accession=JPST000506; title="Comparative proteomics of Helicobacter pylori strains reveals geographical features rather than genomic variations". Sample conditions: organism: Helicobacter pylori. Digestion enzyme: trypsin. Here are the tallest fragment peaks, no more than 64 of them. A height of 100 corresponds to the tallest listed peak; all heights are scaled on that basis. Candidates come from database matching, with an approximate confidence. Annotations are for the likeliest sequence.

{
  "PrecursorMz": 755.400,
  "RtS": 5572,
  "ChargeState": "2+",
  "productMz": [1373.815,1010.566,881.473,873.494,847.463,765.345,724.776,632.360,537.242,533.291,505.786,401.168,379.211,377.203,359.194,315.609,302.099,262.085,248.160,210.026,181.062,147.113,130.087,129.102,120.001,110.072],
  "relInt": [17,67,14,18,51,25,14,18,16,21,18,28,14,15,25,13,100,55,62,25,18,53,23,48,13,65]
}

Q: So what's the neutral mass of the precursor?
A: The value is 1508.785 Da, the product of (m/z − 1.00728) and 2.

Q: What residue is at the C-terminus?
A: It is lysine (K).

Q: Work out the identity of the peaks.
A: 147.113 y1 +K, 248.160 y2 +T, 377.203 y3 +Q[Deamidated], 533.291 y5 +GV, 632.360 y6 +V, 873.494 y8 +QL, 1010.566 y9 +H, 505.786 y9^2+, 302.099 b3 +DGE, 401.168 b4 +V, 765.345 b7 +VHQ, 129.102 y1-H2O, 130.087 y1-NH3, 359.194 y3-H2O, 379.211 internal HQL, 110.072 Imm-H

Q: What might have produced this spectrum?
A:
#1 DGEVVHQLVGVQ[Deamidated]TK | 99%

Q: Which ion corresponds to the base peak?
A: m/z 302.099 is identified as b3, representing the first 3 residues (DGE), charge 1+.

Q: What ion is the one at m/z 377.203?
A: m/z 377.203 is y3: the last 3 residues (QTK), charge 1+.

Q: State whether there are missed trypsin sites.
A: Missed cleavages: none.